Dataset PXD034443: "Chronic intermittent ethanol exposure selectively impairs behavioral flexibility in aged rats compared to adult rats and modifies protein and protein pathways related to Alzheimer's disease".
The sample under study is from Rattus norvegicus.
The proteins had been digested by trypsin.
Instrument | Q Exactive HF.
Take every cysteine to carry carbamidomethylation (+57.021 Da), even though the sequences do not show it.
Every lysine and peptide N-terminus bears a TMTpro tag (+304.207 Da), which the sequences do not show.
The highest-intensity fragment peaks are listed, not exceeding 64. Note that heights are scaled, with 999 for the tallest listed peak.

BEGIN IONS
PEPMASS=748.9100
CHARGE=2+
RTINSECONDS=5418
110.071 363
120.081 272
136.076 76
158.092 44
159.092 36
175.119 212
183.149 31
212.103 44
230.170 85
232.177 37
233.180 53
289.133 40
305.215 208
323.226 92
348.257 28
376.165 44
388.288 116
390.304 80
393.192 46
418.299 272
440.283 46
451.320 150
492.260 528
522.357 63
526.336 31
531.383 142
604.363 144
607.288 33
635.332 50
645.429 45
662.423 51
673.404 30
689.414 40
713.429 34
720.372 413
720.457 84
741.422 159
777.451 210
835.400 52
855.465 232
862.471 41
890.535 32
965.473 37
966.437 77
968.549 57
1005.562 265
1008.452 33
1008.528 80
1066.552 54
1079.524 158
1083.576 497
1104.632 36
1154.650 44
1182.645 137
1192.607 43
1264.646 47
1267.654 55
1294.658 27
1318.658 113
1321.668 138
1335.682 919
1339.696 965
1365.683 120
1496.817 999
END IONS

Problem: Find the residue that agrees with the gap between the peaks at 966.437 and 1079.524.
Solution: Here the gap is 113.087, a match for leucine or isoleucine (L/I) with its residue mass of 113.084.

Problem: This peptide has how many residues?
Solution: Peptide length = 10 residues.

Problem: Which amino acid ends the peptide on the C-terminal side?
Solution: Residue: arginine (R).

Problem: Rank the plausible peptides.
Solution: {"LLMDLDVSMR": "secure, 99%"}

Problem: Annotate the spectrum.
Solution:
175.119  y1
393.192  y3
492.260  y4
607.288  y5
720.372  y6
835.400  y7
966.437  y8
1079.524  y9
418.299  b1
531.383  b2
662.423  b3
777.451  b4
890.535  b5
1005.562  b6
1104.632  b7
158.092  y1-NH3
289.133  y2-NH3
376.165  y3-NH3
390.304  a1
1496.817  p
305.215  intact tag